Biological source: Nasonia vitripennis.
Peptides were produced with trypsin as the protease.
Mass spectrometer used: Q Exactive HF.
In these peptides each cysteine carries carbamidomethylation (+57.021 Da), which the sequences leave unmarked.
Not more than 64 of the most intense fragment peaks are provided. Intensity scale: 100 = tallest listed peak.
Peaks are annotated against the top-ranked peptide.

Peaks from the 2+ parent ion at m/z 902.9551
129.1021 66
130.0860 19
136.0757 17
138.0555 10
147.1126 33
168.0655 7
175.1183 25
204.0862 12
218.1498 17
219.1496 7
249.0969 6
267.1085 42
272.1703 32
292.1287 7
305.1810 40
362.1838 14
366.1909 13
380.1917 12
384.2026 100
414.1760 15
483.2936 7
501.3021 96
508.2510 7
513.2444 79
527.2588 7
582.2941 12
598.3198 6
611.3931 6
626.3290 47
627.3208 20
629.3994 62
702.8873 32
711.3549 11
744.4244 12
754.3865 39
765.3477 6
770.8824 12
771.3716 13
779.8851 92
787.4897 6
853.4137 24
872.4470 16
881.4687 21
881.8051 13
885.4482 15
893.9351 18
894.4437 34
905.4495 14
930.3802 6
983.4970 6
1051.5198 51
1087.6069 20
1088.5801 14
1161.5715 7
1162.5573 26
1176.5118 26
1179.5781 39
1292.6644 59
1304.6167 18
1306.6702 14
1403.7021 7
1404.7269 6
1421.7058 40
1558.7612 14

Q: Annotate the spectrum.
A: 129.1021 = y1-H2O, 130.0860 = y1-NH3, 147.1126 = y1, 219.1496 = a2, 249.0969 = int(HE-H2O), 267.1085 = int(HE), 305.1810 = y3, 362.1838 = int(HEL-H2O), 366.1909 = b3-H2O, 380.1917 = int(HEL), 384.2026 = b3, 414.1760 = int(FHE), 483.2936 = y5-H2O, 501.3021 = y5, 508.2510 = int(HELQ), 513.2444 = b4, 527.2588 = int(FHEL), 626.3290 = b5, 629.3994 = y6, 711.3549 = y12 2+, 744.4244 = y7, 754.3865 = b6, 770.8824 = y13-H2O 2+, 771.3716 = y13-NH3 2+, 779.8851 = y13 2+, 853.4137 = y14 2+, 894.4437 = parent-NH3 2+, 1051.5198 = y9, 1161.5715 = y10-H2O, 1162.5573 = y10-NH3, 1176.5118 = b9, 1179.5781 = y10, 1292.6644 = y11, 1304.6167 = b10, 1403.7021 = y12-H2O, 1421.7058 = y12, 1558.7612 = y13

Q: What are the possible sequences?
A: VFHELQFCDKPVGTK [99%]

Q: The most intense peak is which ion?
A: The ion b3 accounts for m/z 384.2026: the first 3 residues (VFH), charge 1+.

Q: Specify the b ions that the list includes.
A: b3, b4, b5, b6, b9 and b10.

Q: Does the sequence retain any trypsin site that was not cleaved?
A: No missed cleavages.